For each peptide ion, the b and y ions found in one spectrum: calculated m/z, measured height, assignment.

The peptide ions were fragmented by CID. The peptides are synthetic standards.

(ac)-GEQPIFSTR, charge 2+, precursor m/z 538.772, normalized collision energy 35
  175.119 4 <y1>
  229.082 12 <b2>
  255.637 1 <y4++>
  276.167 3 <y2>
  312.179 1 <y5++>
  357.140 21 <b3>
  360.706 4 <y6++>
  363.199 25 <y3>
  424.735 11 <y7++>
  454.193 6 <b4>
  489.256 19 <y8++>
  510.267 25 <y4>
  567.277 14 <b5>
  623.351 4 <y5>
  714.346 21 <b6>
  720.404 100 <y6>
  801.378 3 <b7>
  848.462 2 <y7>
  902.425 5 <b8>

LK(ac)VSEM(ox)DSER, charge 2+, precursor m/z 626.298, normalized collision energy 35
  284.197 48 <b2>
  304.162 2 <y2>
  383.265 26 <b3>
  391.194 7 <y3>
  391.653 1 <y6++>
  435.169 4 <y7++>
  470.297 2 <b4>
  474.721 4 <b8++>
  484.703 2 <y8++>
  506.221 8 <y4>
  539.242 4 <b9++>
  569.756 18 <y9++>
  599.340 7 <b5>
  653.256 9 <y5>
  746.375 2 <b6>
  782.299 11 <y6>
  861.402 8 <b7>
  869.331 76 <y7>
  948.434 1 <b8>
  968.399 100 <y8>
  1077.477 3 <b9>

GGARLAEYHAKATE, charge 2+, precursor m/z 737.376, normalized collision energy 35
  342.188 2 <b4>
  410.203 2 <y7++>
  448.240 19 <y4>
  455.272 4 <b5>
  478.241 30 <b9++>
  513.759 58 <b10++>
  519.277 23 <y5>
  526.310 7 <b6>
  577.807 89 <b11++>
  613.325 100 <b12++>
  655.352 95 <b7>
  656.336 19 <y6>
  663.849 89 <b13++>
  680.354 12 <y12++>
  708.865 4 <y13++>
  818.416 21 <b8>
  819.400 33 <y7>
  955.474 44 <b9>
  1019.479 4 <y9>
  1026.512 44 <b10>
  1132.563 2 <y10>
  1154.607 4 <b11>

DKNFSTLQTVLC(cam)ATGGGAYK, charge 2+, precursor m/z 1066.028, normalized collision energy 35
  310.176 4 <y2>
  358.172 2 <b3>
  381.213 1 <y3>
  438.235 2 <y4>
  495.256 5 <y5>
  499.242 1 <y10++>
  505.241 5 <b4>
  552.278 17 <y6>
  592.273 5 <b5>
  624.335 3 <b11++>
  653.325 20 <y7>
  663.330 2 <y13++>
  693.320 6 <b6>
  704.350 2 <b12++>
  719.872 3 <y14++>
  724.362 23 <y8>
  770.395 5 <y15++>
  790.393 3 <b14++>
  806.404 14 <b7>
  813.911 3 <y16++>
  818.904 4 <b15++>
  847.414 2 <b16++>
  875.925 4 <b17++>
  884.393 70 <y9>
  887.446 8 <y17++>
  911.444 6 <b18++>
  934.463 34 <b8>
  944.467 17 <y18++>
  992.975 11 <b19++>
  997.477 100 <y10>
  1008.515 59 <y19++>
  1035.510 31 <b9>
  1096.546 43 <y11>
  1134.579 34 <b10>
  1197.593 80 <y12>
  1247.663 22 <b11>
  1325.652 65 <y13>
  1407.694 9 <b12>
  1438.736 42 <y14>
  1478.731 13 <b13>
  1539.784 31 <y15>
  1579.778 13 <b14>
  1626.816 37 <y16>
  1636.800 4 <b15>
  1693.821 3 <b16>
  1750.843 2 <b17>
  1773.884 17 <y17>
  1821.880 7 <b18>
  1887.927 9 <y18>
  1984.943 4 <b19>

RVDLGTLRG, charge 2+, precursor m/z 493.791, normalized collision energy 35
  232.140 1 <y2>
  256.177 5 <b2>
  345.224 3 <y3>
  371.204 87 <b3>
  415.740 2 <y8++>
  446.272 3 <y4>
  456.275 55 <b8++>
  484.288 33 <b4>
  503.294 7 <y5>
  541.309 7 <b5>
  616.378 100 <y6>
  642.357 16 <b6>
  731.405 12 <y7>
  755.441 13 <b7>
  830.473 9 <y8>

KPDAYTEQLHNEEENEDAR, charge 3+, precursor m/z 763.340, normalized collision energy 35
  226.155 5 <b2>
  246.156 34 <y2>
  341.182 5 <b3>
  361.183 3 <y3>
  412.219 2 <b4>
  490.226 2 <y4>
  575.282 5 <b5>
  592.291 8 <b10++>
  604.269 10 <y5>
  621.753 22 <y10++>
  649.312 14 <b11++>
  676.330 2 <b6>
  678.295 5 <y11++>
  713.833 13 <b12++>
  733.311 19 <y6>
  742.324 5 <y12++>
  778.355 6 <b13++>
  805.373 7 <b7>
  806.845 5 <y13++>
  842.876 9 <b14++>
  857.369 12 <y14++>
  862.354 16 <y7>
  899.898 2 <b15++>
  933.431 8 <b8>
  938.901 15 <y15++>
  964.419 6 <b16++>
  974.419 39 <y16++>
  991.396 19 <y8>
  1021.932 100 <b17++>
  1031.933 53 <y17++>
  1046.515 21 <b9>
  1057.451 4 <b18++>
  1080.459 68 <y18++>
  1105.439 37 <y9>
  1183.574 5 <b10>
  1242.498 11 <y10>
  1355.582 3 <y11>